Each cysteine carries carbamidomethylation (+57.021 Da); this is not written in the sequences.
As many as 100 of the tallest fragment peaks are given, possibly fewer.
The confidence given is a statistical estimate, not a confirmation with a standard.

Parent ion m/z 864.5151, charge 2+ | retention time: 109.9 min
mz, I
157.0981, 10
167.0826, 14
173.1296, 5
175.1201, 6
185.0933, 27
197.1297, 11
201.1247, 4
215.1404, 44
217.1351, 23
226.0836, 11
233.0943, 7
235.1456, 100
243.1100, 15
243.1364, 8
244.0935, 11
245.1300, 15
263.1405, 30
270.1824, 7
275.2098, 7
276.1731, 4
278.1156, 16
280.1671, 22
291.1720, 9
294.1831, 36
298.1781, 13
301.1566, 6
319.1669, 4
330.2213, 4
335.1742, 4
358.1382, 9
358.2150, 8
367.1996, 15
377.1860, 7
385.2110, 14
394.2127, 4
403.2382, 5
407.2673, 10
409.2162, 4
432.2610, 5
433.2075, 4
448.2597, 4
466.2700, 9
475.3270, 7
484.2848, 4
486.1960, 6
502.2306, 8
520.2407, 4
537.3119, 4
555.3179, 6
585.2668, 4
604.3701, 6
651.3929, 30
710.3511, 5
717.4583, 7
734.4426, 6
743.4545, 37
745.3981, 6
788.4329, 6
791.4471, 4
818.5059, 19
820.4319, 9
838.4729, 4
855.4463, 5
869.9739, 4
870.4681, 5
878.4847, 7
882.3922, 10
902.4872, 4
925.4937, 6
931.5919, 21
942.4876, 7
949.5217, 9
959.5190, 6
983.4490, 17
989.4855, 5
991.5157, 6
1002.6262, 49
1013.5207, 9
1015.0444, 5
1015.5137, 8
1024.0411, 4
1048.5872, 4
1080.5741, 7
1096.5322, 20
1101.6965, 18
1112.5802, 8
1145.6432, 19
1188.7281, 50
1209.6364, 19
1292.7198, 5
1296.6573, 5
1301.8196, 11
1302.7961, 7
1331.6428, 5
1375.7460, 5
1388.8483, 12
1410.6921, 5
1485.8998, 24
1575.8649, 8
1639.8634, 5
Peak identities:
y2 +KK: 275.21
y4 +SL: 475.33
y5 +E: 604.37
y6 +L: 717.46
y7 +T: 818.51
y8 +L: 931.59
y9 +A: 1002.63
y10 +V: 1101.70
y11 +S: 1188.73
y12 +I: 1301.82
y13 +S: 1388.85
y14 +P: 1485.90
y14(2+): 743.45
b2 +EI: 243.14
y14-H2O(2+): 734.44
b4-H2O: 409.22
a2: 215.14
int IPS-H2O: 280.17
int IPS: 298.18
int PSIS: 385.21
int PSISVA: 555.32
Putative peptide: EIPSISVALTLESLKK
Match confidence: very strong, 99%
Elemental formula: C78H138N18O25
Monoisotopic mass: 1727.0081 Da
Precursor error: +4.4 ppm
Explained intensity: 33%
Backbone bonds with an ion: 12 of 15
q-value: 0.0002
Protein match: Gephyrin (BmGphn, A0A2Z6BY24)
Observed mass: 1727.016 Da

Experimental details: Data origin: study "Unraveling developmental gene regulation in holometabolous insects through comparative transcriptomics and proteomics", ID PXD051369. Sample species: Bombyx mori. Sample conditions: material: whole animal; time: egg, freshly laid (white); stage: egg. Proteins were digested with trypsin. Instrument: Orbitrap Exploris 480, HCD.